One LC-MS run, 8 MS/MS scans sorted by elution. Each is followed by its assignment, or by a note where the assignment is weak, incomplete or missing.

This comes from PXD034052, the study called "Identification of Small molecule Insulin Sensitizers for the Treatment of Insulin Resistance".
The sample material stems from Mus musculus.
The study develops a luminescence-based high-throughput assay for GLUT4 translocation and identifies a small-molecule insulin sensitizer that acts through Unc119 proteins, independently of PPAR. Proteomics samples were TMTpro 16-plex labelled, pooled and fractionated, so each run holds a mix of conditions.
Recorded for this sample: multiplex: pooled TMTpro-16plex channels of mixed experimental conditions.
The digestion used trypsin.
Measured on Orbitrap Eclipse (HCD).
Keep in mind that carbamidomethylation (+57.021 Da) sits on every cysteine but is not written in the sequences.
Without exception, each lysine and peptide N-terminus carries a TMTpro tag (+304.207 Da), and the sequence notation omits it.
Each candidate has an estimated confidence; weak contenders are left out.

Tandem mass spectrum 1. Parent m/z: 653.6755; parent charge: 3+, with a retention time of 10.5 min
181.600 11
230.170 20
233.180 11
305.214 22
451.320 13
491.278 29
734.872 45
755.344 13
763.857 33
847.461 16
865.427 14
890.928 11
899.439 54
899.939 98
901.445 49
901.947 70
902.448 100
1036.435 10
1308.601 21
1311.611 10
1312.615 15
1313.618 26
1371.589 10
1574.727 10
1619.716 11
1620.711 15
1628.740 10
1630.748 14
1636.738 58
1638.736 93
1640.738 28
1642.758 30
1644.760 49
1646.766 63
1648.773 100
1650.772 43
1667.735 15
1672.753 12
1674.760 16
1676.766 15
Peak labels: none
Proposed peptide: none found

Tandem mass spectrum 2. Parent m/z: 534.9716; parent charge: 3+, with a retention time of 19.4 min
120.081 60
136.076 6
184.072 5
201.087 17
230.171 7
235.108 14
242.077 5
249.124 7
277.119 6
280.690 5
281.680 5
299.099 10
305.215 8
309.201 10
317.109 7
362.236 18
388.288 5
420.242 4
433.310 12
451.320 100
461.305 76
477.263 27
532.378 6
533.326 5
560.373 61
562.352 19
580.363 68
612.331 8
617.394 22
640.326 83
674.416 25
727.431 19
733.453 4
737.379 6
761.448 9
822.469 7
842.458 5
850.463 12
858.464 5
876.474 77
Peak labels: 120.081: immonium F, 249.124: internal-FE-CO, 277.119: internal-FE, 281.680: y2-H2O++, 305.215: whole tag, 317.109: internal-GGSD, 362.236: b1, 433.310: a2, 451.320: y1, 461.305: b2, 532.378: a3, 560.373: b3, 562.352: y2-H2O, 580.363: y2, 612.331: y9-H2O++, 617.394: b4, 674.416: b5, 727.431: y3, 733.453: a6, 761.448: b6, 842.458: y4, 858.464: b7-H2O, 876.474: b7
Proposed peptide: GVVGGSDFEK
Probability correct: 99%
Mods: only the fixed ones
Theoretical neutral mass: 1601.8910 Da
Bond coverage: 9 of 9
Protein: Phosphomannomutase 2 (Pmm2, Q9Z2M7)
Species: Mus musculus
Order not fixed by the main ion series: none

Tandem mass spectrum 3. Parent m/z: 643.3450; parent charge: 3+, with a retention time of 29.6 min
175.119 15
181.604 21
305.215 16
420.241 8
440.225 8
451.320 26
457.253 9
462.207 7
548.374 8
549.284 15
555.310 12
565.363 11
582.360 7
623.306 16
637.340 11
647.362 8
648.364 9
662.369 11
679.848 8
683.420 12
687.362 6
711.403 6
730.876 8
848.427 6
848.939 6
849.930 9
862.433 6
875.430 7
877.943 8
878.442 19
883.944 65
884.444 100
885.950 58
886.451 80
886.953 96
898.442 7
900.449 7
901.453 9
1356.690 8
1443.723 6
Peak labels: 175.119: y1, 305.215: whole tag, 440.225: y4-NH3, 457.253: y4, 555.310: b2, 637.340: parent-H2O+++, 683.420: y6, 687.362: y12++, 730.876: y13++, 1356.690: y12-NH3, 1443.723: y13-NH3
Proposed peptide: YSPNTQVEILPQGR with a sodium ion in place of a proton (+21.982 Da); the site is not settled
Probability correct: 40%

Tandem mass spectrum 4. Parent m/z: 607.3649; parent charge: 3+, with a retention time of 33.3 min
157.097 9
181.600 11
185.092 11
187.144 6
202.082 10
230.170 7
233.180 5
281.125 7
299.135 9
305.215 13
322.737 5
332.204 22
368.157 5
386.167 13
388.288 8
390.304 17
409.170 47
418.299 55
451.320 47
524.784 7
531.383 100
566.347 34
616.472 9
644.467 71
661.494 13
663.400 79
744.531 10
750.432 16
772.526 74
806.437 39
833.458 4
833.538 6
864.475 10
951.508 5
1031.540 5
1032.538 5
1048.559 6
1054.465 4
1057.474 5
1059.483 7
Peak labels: 157.097: internal-PS-CO, 185.092: internal-PS, 202.082: internal-SN, 281.125: internal-PSN-H2O, 299.135: internal-PSN, 305.215: whole tag, 332.204: y3++, 386.167: internal-PSNS, 390.304: a1, 418.299: b1, 451.320: y1, 524.784: y7++, 531.383: b2, 566.347: y2, 616.472: a3, 644.467: b3, 663.400: y3, 744.531: a4, 750.432: y4, 772.526: b4, 864.475: y5, 951.508: y6, 1031.540: y7-NH3, 1032.538: y7-NH3 M+1, 1048.559: y7
Proposed peptide: ILLQPSNSPDK
Probability correct: 99%
Mods: only the fixed ones
Theoretical neutral mass: 1819.0700 Da
Bond coverage: 10 of 10
Protein: Acylamino-acid-releasing enzyme (Apeh, Q8R146)
Species: Mus musculus
Order not fixed by the main ion series: none

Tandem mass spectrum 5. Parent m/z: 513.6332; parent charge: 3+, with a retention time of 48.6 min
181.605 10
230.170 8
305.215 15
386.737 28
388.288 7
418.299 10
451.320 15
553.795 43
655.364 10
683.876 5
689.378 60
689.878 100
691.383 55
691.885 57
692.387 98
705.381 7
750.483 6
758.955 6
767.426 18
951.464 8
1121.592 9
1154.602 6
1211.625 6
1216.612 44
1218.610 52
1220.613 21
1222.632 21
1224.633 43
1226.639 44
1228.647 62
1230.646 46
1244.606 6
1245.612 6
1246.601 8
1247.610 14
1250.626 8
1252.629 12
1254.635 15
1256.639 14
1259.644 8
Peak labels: none
Proposed peptide: no confident match

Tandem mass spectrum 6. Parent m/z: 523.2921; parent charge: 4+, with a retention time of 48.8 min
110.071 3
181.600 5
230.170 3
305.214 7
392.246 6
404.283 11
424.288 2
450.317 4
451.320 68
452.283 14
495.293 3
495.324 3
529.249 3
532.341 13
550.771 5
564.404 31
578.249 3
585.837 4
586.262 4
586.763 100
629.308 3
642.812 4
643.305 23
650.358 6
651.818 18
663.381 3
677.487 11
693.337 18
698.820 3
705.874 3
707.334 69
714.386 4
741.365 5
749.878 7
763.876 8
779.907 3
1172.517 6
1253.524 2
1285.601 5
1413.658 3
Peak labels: 305.214: whole tag, 404.283: b1, 451.320: y1, 532.341: b2, 564.404: y2, 585.837: y7++, 650.358: y8++, 663.381: b3, 677.487: y3, 705.874: y9-NH3++, 714.386: y9++, 779.907: y10++, 1172.517: b7, 1285.601: b8, 1413.658: b9
Proposed peptide: VQMQEDDIQLLK with a sodium ion in place of a proton (+21.982 Da); the site is not settled
Probability correct: 90%
Protein: Echinoderm microtubule-associated protein-like 1 (Eml1, Q05BC3)
Species: Mus musculus

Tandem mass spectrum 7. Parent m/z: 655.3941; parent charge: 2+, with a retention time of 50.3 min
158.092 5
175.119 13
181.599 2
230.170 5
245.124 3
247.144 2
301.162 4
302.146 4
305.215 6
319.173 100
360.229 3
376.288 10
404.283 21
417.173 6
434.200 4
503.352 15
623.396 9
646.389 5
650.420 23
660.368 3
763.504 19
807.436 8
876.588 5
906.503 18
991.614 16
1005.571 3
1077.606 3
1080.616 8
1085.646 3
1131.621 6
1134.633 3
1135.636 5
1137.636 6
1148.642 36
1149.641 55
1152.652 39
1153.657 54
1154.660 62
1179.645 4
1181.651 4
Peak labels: 158.092: y1-NH3, 175.119: y1, 245.124: y2-NH3, 247.144: internal-VF, 301.162: y3-H2O, 302.146: y3-NH3, 305.215: whole tag, 319.173: y3, 360.229: internal-VFL, 376.288: a1, 404.283: b1, 417.173: y4-NH3, 434.200: y4, 503.352: b2, 646.389: parent-H2O++, 650.420: b3, 660.368: y6, 763.504: b4, 807.436: y7, 876.588: b5, 906.503: y8, 991.614: b6
Proposed peptide: VVFLIDGSR
Probability correct: 99%
Mods: only the fixed ones
Theoretical neutral mass: 1308.7726 Da
Bond coverage: 7 of 8
Protein: Collagen alpha-3(VI) chain (Col6a3, E9PWQ3)
Species: Mus musculus
Order not fixed by the main ion series: G7-S8

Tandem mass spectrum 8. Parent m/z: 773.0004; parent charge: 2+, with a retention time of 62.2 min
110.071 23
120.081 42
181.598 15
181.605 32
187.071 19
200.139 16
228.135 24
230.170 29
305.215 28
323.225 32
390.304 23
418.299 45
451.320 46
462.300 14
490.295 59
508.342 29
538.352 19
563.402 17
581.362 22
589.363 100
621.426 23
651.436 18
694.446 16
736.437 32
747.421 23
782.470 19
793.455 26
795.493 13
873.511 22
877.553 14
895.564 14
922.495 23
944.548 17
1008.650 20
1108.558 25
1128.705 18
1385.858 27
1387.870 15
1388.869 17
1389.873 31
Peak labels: 305.215: whole tag, 390.304: a1, 418.299: b1, 451.320: y1, 538.352: y2, 581.362: b2, 651.436: y3, 694.446: b3, 795.493: b4
Proposed peptide: LYLTVLSK
Probability correct: 99%
Mods: only the fixed ones
Theoretical neutral mass: 1543.9835 Da
Bond coverage: 7 of 7
Protein: Exportin-1 (Xpo1, Q6P5F9)
Species: Mus musculus
Order not fixed by the main ion series: none